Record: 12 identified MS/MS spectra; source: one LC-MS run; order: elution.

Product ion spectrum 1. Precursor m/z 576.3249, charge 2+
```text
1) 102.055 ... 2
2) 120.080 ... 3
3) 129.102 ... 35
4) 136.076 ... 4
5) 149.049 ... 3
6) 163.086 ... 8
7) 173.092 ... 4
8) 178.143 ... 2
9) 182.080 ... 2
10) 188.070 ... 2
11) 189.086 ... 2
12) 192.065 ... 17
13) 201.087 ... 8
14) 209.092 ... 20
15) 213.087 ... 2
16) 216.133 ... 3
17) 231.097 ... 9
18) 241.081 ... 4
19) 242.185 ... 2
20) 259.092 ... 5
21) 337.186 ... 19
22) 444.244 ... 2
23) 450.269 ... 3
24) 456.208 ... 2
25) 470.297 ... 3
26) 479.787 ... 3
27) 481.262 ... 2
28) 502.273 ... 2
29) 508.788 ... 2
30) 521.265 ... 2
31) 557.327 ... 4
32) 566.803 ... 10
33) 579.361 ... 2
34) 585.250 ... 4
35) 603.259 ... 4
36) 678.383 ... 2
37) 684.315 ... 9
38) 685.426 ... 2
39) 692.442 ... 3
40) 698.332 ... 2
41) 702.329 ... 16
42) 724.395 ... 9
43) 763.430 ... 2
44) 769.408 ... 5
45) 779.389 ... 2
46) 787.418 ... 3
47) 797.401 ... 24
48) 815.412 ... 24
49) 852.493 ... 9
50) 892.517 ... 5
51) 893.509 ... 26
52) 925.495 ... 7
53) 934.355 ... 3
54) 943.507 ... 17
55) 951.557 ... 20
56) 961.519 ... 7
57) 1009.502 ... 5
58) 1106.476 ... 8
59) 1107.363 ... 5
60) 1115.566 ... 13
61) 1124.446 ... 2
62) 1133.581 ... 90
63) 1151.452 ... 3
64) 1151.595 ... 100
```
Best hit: AEVKSRTTLF
Confidence: 0.90
Other contenders: none
Molecular formula: C51H86N14O16
Mass error: +0.5 ppm
Matched intensity: 9%
Bonds covered: 4 of 9
Source protein: Apoptosis-inducing factor 1, mitochondrial (AIFM1, O95831)
Ion assignments: y4 (481.262); y6 (724.395); y7 (852.493); y8 (951.557); b2 (201.087); a2 (173.092); Imm-E (102.055); Imm-F (120.080)

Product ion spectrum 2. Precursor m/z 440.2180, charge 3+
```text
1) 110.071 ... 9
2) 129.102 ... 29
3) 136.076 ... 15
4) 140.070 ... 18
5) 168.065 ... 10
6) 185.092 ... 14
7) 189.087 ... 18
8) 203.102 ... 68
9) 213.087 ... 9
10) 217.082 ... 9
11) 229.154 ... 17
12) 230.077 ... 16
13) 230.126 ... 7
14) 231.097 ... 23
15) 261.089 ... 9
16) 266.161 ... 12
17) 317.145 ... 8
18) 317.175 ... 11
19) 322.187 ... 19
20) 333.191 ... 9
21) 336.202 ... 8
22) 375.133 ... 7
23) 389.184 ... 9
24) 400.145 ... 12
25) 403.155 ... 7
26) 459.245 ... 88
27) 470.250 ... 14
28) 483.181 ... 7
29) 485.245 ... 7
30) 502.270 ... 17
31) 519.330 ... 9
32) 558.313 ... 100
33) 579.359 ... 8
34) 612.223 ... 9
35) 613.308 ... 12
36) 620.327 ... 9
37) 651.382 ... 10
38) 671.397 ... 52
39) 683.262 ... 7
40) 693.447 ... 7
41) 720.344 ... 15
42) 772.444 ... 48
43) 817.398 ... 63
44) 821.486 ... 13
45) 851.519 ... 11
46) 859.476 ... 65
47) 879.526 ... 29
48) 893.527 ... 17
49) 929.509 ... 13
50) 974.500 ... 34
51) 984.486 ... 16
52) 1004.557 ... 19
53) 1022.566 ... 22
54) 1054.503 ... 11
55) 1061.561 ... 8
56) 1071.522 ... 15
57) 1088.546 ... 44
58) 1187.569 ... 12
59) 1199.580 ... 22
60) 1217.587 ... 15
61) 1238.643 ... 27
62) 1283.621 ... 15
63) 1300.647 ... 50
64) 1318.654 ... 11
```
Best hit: TENDSTLVHRF
Confidence: 0.99
Other contenders: none
Molecular formula: C56H87N17O20
Mass error: +0.6 ppm
Matched intensity: 51%
Bonds covered: 9 of 10
Source protein: E3 ubiquitin-protein ligase MYCBP2 (MYCBP2, O75592)
Ion assignments: y2 (322.187); y3 (459.245); y3++ (230.126); y4 (558.313); y5 (671.397); y5++ (336.202); y6 (772.444); y7 (859.476); y8 (974.500); y9 (1088.546); y10 (1217.587); b2 (231.097); y9-NH3 (1071.522); y10-H2O (1199.580); b2-H2O (213.087); a2 (203.102); a3 (317.145); internal ST (189.087); internal ND (230.077); Imm-H (110.071)
Further peaks fit a co-eluting peptide: KEMLPSYHKW, 3+, precursor 440.23. Ions: y2 (333.191); b3 (389.184); y3 (470.250); b4 (502.270); y5 (720.344); y6 (817.398)

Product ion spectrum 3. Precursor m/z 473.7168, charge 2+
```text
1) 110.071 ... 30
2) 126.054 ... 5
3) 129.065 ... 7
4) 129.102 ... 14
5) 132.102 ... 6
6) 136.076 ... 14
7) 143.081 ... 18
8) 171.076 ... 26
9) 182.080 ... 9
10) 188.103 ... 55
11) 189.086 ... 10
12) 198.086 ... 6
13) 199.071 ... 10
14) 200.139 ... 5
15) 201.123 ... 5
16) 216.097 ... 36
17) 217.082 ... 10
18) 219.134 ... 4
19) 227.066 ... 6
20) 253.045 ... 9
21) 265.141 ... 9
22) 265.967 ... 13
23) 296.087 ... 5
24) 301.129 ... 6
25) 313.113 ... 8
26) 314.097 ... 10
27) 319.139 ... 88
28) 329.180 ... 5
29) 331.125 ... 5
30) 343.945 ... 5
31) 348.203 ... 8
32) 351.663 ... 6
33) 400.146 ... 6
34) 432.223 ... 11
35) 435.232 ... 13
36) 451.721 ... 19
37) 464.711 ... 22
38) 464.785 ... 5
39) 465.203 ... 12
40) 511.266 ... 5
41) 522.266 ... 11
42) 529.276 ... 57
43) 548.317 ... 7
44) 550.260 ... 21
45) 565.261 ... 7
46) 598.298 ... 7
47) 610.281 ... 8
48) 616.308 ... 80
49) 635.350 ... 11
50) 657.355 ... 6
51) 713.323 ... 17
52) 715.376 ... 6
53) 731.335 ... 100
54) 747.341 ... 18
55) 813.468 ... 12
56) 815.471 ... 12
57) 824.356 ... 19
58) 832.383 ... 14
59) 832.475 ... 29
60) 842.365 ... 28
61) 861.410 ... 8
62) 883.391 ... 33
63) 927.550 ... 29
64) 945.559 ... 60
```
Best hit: NTDSPIWN
Confidence: 0.99
Other contenders: none
Molecular formula: C41H59N11O15
Mass error: -0.2 ppm
Matched intensity: 51%
Bonds covered: 6 of 7
Source protein: C2 domain-containing protein 3 (C2CD3, Q4AC94)
Ion assignments: y2 (319.139); y3 (432.223); y4 (529.276); y5 (616.308); y6 (731.335); y7 (832.383); b2 (216.097); b3 (331.125); y2-H2O (301.129); y4-H2O (511.266); y5-H2O (598.298); y6-H2O (713.323); b2-H2O (198.086); b2-NH3 (199.071); b3-H2O (313.113); b3-NH3 (314.097); b4-H2O (400.146); b6-H2O (610.281); a2 (188.103); precursor-H2O++ (464.711); precursor-NH3++ (465.203); internal TD-CO (189.086); internal TD (217.082)

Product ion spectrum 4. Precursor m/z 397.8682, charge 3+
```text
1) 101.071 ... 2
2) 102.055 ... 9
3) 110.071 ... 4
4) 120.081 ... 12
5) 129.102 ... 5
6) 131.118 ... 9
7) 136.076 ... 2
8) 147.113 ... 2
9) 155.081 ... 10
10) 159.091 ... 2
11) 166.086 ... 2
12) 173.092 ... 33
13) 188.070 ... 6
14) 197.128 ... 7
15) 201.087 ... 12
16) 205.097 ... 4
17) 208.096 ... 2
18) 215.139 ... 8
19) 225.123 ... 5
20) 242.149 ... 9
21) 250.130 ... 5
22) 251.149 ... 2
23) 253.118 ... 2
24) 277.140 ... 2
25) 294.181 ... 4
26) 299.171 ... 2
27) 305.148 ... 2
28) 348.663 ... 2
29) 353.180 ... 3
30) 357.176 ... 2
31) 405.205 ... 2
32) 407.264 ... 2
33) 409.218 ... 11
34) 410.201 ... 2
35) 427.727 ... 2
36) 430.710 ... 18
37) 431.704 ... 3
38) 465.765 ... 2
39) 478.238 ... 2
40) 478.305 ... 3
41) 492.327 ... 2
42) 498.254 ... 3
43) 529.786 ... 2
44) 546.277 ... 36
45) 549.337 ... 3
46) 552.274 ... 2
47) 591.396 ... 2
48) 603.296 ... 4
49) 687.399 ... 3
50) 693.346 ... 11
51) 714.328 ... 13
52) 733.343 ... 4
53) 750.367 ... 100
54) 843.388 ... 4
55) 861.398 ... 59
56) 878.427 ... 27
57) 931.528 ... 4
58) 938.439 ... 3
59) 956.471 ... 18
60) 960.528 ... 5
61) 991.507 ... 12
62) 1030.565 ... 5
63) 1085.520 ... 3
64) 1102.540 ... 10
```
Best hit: AELQGFHRSF
Confidence: 0.99
Other contenders: none
Molecular formula: C54H78N16O15
Mass error: -0.4 ppm
Matched intensity: 70%
Bonds covered: 8 of 9
Source protein: MAP kinase-interacting serine/threonine-protein kinase 2 (MKNK2, Q9HBH9)
Ion assignments: y1 (166.086); y2 (253.118); y3 (409.218); y4 (546.277); y5 (693.346); y6 (750.367); y7 (878.427); y8 (991.507); b2 (201.087); y6-NH3 (733.343); y7-NH3 (861.398); y7-H2O++ (430.710); y9-H2O (1102.540); a2 (173.092); internal GF (205.097); internal LQ (242.149); internal LQG (299.171); internal GFHR (498.254); Imm-Q (101.071); Imm-E (102.055); Imm-H (110.071); Imm-F (120.081)

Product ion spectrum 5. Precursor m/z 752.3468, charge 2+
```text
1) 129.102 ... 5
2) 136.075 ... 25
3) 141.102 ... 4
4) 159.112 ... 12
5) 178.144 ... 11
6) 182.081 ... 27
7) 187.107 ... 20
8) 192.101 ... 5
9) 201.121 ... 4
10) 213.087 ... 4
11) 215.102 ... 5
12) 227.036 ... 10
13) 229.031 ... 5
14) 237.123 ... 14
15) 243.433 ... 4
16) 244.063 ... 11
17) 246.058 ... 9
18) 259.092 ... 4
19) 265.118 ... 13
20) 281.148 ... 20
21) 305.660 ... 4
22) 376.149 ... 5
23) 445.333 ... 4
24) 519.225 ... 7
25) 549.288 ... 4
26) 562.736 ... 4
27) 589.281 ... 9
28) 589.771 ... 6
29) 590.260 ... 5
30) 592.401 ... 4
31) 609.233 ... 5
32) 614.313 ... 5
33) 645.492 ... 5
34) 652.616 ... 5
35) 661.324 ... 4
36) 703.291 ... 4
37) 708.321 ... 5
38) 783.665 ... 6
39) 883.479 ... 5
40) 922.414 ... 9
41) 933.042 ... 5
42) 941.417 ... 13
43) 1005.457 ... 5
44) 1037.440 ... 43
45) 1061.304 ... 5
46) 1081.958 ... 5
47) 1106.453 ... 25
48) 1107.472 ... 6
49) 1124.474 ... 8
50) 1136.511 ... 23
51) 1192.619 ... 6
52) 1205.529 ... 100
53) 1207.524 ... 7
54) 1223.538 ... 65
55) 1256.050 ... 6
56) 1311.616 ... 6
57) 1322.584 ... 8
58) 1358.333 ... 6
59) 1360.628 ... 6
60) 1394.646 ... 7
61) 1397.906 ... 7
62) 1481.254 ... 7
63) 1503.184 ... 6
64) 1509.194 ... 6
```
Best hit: YTEEGKDVDVSVY
Confidence: 0.99
Other contenders: none
Molecular formula: C66H98N14O26
Mass error: +0.9 ppm
Matched intensity: 57%
Bonds covered: 7 of 12
Source protein: Transcriptional repressor CTCF (CTCF, P49711)
Ion assignments: y1 (182.081); y2 (281.148); b2 (265.118); b6 (708.321); b8 (922.414); b9 (1037.440); b9++ (519.225); b10 (1136.511); b11 (1223.538); b3-H2O (376.149); b11-H2O (1205.529); a2 (237.123); internal VS-CO (159.112); internal VS (187.107); internal DV (215.102); internal EE (259.092); Imm-Y (136.075)

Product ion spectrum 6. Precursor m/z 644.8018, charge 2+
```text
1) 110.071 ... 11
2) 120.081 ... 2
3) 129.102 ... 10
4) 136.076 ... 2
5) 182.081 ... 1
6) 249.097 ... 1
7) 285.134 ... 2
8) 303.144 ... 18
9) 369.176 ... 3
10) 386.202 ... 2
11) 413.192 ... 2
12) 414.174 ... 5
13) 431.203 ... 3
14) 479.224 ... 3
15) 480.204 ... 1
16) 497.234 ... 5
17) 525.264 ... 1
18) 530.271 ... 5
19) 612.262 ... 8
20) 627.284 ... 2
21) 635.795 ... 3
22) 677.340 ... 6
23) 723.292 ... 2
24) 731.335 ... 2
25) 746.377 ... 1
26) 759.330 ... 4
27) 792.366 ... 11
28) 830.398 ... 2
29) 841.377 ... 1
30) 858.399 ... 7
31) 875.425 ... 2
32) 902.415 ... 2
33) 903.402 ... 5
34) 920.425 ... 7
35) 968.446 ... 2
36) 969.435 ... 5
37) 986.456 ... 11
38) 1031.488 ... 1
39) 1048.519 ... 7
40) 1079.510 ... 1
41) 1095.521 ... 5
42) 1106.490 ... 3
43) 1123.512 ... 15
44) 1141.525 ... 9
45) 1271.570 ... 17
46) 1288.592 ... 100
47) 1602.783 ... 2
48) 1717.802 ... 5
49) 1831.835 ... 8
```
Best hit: [Gln->pyro-Glu]-QEKQDFVQHF
Confidence: 0.99
Other contenders: none
Molecular formula: C59H81N15O18
Mass error: +0.5 ppm
Matched intensity: 80%
Bonds covered: 8 of 9
Source protein: Farnesyl pyrophosphate synthase (FDPS, P14324)
Ion assignments: y2 (303.144); y3 (431.203); y4 (530.271); y5 (677.340); y6 (792.366); y7 (920.425); y8 (1048.519); b3 (369.176); b4 (497.234); b5 (612.262); b6 (759.330); b7 (858.399); b8 (986.456); b9 (1123.512); y2-H2O (285.134); y3-H2O (413.192); y3-NH3 (414.174); y7-H2O (902.415); y7-NH3 (903.402); y8-NH3 (1031.488); b4-H2O (479.224); b4-NH3 (480.204); b7-NH3 (841.377); b8-H2O (968.446); b8-NH3 (969.435); b9-NH3 (1106.490); a6 (731.335); a7 (830.398); a9 (1095.521); precursor-H2O++ (635.795); precursor (1288.592); internal EKQ (386.202); Imm-H (110.071); Imm-F (120.081)

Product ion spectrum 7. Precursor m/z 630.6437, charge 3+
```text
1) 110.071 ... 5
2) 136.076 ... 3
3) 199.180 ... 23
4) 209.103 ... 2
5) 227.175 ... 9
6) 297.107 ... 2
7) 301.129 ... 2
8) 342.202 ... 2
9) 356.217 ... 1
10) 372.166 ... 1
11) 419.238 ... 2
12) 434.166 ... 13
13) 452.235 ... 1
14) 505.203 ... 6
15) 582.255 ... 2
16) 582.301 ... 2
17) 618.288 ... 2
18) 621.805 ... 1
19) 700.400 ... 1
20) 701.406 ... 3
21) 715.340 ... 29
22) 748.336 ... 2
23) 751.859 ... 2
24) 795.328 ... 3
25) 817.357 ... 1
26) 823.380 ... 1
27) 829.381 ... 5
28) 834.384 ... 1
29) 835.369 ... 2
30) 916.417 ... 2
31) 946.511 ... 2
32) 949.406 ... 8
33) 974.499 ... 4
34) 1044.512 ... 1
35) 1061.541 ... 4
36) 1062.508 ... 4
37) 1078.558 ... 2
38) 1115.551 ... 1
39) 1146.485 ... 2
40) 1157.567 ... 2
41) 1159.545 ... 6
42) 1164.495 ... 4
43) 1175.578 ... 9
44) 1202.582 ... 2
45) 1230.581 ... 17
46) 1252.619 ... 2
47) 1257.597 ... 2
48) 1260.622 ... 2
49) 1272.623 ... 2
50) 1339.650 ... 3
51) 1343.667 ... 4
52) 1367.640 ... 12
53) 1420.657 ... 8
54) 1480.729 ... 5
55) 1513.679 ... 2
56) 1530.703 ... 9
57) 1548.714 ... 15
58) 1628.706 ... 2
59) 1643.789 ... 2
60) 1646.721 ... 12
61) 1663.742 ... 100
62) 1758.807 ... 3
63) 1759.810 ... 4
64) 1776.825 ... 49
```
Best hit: ILDQYRNASNPLAHYD
Confidence: 0.99
Other contenders: none
Molecular formula: C83H124N24O27
Mass error: +1.3 ppm
Matched intensity: 77%
Bonds covered: 13 of 15
Source protein: Cystathionine beta-synthase (CBS, P35520)
Ion assignments: y2 (297.107); y3 (434.166); y4 (505.203); y5 (618.288); y6 (715.340); y7 (829.381); y8 (916.417); y11 (1257.597); y12 (1420.657); y13 (1548.714); y14 (1663.742); y15 (1776.825); b2 (227.175); b3 (342.202); b7++ (452.235); b8 (974.499); b9 (1061.541); b10 (1175.578); b11 (1272.623); y13-H2O (1530.703); y14-NH3 (1646.721); y15-H2O (1758.807); y15-NH3 (1759.810); b9-NH3 (1044.512); b10-H2O (1157.567); a2 (199.180); a8 (946.511); internal AH (209.103); internal HY (301.129); internal AHY (372.166); internal PLAH (419.238); internal PLAHY (582.301); Imm-H (110.071); Imm-Y (136.076)

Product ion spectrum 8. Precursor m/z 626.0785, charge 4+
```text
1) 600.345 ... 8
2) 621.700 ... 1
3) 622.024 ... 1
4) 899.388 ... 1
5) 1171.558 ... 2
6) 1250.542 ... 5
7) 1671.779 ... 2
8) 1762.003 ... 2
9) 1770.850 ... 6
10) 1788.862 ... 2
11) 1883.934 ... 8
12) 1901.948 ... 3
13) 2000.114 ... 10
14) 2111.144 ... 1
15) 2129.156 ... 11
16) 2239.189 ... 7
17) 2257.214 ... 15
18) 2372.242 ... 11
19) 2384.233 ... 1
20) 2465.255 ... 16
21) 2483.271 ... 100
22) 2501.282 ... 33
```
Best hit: EDQEHTYRVVRFEVIPQSIR
Confidence: 0.90
Other contenders: none
Molecular formula: C110H173N33O34
Mass error: +1.0 ppm
Matched intensity: 49%
Bonds covered: 7 of 19
Source protein: Transmembrane 9 superfamily member 4 (TM9SF4, Q92544)
Ion assignments: y5 (600.345); y14 (1762.003); y16 (2000.114); y17 (2129.156); y18 (2257.214); y19 (2372.242); b14 (1788.862); b15 (1901.948); y17-H2O (2111.144); y18-H2O (2239.189); b13-H2O (1671.779); b14-H2O (1770.850); b15-H2O (1883.934); precursor (2501.282)

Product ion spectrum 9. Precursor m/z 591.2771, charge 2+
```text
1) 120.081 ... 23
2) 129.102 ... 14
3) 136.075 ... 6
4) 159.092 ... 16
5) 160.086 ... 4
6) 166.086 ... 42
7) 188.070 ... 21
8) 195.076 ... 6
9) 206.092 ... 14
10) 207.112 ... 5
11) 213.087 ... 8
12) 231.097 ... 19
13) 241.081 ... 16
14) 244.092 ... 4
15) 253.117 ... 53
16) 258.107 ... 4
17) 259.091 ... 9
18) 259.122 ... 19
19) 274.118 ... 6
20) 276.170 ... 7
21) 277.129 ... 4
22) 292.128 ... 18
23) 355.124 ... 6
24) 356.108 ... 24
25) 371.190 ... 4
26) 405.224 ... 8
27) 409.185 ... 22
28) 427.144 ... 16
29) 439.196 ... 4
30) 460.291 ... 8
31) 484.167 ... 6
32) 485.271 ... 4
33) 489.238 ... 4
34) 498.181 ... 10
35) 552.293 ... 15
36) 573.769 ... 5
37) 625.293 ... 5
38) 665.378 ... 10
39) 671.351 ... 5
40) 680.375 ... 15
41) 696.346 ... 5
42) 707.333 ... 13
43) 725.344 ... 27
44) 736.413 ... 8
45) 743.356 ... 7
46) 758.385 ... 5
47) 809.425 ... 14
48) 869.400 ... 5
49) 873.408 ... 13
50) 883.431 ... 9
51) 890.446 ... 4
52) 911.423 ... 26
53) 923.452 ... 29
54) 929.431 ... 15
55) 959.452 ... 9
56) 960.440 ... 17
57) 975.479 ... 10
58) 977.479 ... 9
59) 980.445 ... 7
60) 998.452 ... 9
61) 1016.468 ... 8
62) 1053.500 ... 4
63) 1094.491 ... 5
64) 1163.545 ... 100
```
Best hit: EENEKLWSF
Confidence: 0.99
Other contenders: none
Molecular formula: C54H76N12O18
Mass error: -0.3 ppm
Matched intensity: 45%
Bonds covered: 6 of 8
Source protein: Cytokine receptor-like factor 3 (CRLF3, Q8IUI8)
Ion assignments: y1 (166.086); y2 (253.117); y3 (439.196); y5 (680.375); y6 (809.425); y7 (923.452); b2 (259.091); b6 (743.356); b7 (929.431); b8 (1016.468); b2-H2O (241.081); b3-H2O (355.124); b3-NH3 (356.108); b4-H2O (484.167); b6-H2O (725.344); b7-H2O (911.423); b8-H2O (998.452); a2 (231.097); internal EN (244.092); internal WS (274.118); internal NEKL (485.271); Imm-F (120.081); Imm-W (159.092)

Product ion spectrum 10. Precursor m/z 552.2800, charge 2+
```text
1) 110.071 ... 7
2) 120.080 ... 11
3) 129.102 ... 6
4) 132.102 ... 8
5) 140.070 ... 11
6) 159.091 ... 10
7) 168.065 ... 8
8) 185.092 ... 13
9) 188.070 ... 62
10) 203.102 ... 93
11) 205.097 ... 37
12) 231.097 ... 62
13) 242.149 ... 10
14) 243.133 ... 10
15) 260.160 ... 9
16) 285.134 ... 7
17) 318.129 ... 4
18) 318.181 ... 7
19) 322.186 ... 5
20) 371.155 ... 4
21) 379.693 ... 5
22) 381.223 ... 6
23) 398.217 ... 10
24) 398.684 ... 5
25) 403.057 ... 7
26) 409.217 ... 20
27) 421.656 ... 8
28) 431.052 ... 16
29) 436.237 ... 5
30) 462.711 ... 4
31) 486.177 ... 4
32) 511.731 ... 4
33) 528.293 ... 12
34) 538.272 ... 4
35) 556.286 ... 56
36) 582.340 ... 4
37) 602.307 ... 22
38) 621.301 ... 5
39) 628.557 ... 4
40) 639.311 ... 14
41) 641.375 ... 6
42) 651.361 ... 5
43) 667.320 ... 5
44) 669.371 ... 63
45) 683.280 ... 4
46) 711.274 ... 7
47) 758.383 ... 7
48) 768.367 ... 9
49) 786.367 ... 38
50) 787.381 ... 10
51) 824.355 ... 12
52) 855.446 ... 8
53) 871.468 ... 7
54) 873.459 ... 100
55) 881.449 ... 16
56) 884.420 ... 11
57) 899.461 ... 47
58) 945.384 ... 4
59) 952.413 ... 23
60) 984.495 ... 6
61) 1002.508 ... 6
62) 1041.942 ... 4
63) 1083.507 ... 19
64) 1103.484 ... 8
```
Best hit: TESALHFLW
Confidence: 0.99
Other contenders: none
Molecular formula: C53H74N12O14
Mass error: +0.6 ppm
Matched intensity: 51%
Bonds covered: 7 of 8
Source protein: E3 ubiquitin-protein ligase SHPRH (SHPRH, Q149N8)
Ion assignments: y1 (205.097); y2 (318.181); y4 (602.307); y7 (873.459); y8 (1002.508); b2 (231.097); b3 (318.129); b6 (639.311); b8 (899.461); y7-H2O (855.446); y8-H2O (984.495); b4-H2O (371.155); b6-H2O (621.301); b7-H2O (768.367); b8-H2O (881.449); a2 (203.102); a8 (871.468); internal HF (285.134); internal ALH (322.186); internal LHF (398.217); internal SALH (409.217); Imm-H (110.071); Imm-F (120.080); Imm-W (159.091)

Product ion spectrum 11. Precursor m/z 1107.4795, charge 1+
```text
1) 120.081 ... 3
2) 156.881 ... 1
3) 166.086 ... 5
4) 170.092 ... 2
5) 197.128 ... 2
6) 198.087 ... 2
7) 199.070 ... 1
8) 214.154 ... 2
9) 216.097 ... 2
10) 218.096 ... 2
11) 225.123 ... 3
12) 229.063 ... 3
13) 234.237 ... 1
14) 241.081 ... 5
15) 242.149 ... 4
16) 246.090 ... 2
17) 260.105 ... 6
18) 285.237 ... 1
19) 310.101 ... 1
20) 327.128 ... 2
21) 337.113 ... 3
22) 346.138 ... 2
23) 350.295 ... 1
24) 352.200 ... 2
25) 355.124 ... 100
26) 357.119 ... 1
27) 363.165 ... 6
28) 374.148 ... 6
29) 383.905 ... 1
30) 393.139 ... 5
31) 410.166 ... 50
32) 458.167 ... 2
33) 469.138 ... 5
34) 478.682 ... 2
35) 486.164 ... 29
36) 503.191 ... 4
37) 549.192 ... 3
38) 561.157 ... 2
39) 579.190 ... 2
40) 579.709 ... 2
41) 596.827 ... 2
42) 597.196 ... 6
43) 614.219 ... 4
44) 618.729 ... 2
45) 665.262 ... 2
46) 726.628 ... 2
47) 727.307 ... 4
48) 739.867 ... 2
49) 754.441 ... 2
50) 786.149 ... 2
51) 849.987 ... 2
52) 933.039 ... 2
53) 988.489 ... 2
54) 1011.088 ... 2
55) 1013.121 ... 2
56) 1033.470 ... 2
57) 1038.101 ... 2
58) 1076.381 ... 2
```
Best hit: [Gln->pyro-Glu]-QENMQIQSF
Confidence: 0.99
Other contenders: none
Molecular formula: C47H70N12O17S
Mass error: +1.8 ppm
Matched intensity: 62%
Bonds covered: 6 of 8
Source protein: Spatacsin (SPG11, Q96JI7)
Ion assignments: y1 (166.086); b2 (241.081); b3 (355.124); b4 (486.164); b5 (614.219); b6 (727.307); y3-H2O (363.165); b4-NH3 (469.138); b5-NH3 (597.196); a3 (327.128); a4 (458.167); internal QS-H2O (198.087); internal QI-CO (214.154); internal QS (216.097); internal NM-CO (218.096); internal QI (242.149); internal NM (246.090); internal MQ (260.105); internal NMQ (374.148); internal ENMQ (503.191); Imm-F (120.081)

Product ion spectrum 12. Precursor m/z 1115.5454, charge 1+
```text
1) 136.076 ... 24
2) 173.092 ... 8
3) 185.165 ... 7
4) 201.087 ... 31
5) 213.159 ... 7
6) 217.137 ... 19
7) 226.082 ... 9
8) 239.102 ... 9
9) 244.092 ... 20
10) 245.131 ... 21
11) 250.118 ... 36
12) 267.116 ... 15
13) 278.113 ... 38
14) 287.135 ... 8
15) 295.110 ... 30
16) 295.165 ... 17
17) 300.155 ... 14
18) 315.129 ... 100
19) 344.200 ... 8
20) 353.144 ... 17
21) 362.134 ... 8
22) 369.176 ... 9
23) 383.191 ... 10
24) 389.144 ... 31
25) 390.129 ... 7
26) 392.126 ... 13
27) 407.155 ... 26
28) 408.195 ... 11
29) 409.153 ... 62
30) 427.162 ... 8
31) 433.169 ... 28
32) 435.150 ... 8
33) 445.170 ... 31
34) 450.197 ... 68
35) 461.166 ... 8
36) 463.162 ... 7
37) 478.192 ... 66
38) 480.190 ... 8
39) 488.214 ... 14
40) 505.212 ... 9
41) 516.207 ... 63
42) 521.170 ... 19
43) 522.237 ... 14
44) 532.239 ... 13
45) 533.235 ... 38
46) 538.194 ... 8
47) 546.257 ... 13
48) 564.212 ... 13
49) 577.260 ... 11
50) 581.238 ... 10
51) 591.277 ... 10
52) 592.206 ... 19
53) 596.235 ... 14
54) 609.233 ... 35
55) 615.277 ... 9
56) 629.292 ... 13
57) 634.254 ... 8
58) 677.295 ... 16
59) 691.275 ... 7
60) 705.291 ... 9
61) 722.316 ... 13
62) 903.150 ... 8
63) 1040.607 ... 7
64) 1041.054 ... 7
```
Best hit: AENYMIVYL
Confidence: 0.99
Other contenders: none
Molecular formula: C52H78N10O15S
Mass error: +1.1 ppm
Matched intensity: 46%
Bonds covered: 6 of 8
Source protein: BCL2/adenovirus E1B 19 kDa protein-interacting protein 2 (BNIP2, Q12982)
Ion assignments: y2 (295.165); b2 (201.087); b3 (315.129); b4 (478.192); b5 (609.233); b6 (722.316); b4-NH3 (461.166); b5-NH3 (592.206); b6-NH3 (705.291); a2 (173.092); a3 (287.135); a4 (450.197); a5 (581.238); internal MIV (344.200); internal ENY-H2O (389.144); internal ENY (407.155); internal YMI (408.195); internal NYM (409.153); internal NYMI (522.237); internal ENYM (538.194); Imm-Y (136.076)

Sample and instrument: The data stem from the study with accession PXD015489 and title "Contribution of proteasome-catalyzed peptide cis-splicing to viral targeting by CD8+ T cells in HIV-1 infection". Source organism: Homo sapiens. Sample details: strain: C8166; material: T cell line cells; treatment: HIV-1 IIIB infection; extract: HLA class I-bound peptides (W6/32 immunoprecipitation). Digestion protocol: none (no protease). Acquisition was done on Orbitrap Fusion Lumos.